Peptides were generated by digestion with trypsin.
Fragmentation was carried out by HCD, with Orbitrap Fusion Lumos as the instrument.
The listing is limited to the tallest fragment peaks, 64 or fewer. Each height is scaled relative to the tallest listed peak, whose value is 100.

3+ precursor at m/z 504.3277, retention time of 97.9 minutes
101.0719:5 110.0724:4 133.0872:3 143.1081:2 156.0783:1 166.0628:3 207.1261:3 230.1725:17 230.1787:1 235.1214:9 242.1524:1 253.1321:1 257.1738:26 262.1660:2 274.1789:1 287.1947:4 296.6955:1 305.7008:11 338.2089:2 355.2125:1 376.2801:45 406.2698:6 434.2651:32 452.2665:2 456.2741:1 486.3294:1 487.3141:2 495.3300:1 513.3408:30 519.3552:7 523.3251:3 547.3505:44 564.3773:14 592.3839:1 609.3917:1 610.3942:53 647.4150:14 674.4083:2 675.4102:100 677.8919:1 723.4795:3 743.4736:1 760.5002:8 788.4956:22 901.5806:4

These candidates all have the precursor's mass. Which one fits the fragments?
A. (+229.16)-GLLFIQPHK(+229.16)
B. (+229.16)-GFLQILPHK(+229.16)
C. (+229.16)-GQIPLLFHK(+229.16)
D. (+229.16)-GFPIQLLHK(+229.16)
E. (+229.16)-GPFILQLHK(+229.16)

Best fit: B
Totals of matched b and y ions: 7 for A, 12 for B, 4 for C, 5 for D and 4 for E.

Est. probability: 99%
Ion assignments:
- y1, 376.2801
- y2, 513.3408
- y2++, 257.1738
- y3, 610.3942
- y3++, 305.7008
- y4, 723.4795
- b1, 287.1947
- b2, 434.2651
- b3, 547.3505
- b4, 675.4102
- b5, 788.4956
- b6, 901.5806
- y2-H2O, 495.3300
- y3-H2O, 592.3839
- a2, 406.2698
- a3, 519.3552
- a4, 647.4150
- a5, 760.5002
- int. PH-CO, 207.1261
- int. PH, 235.1214
- int. LQ, 242.1524
- imm. Q, 101.0719
- imm. H, 110.0724
- cleaved tag, 230.1725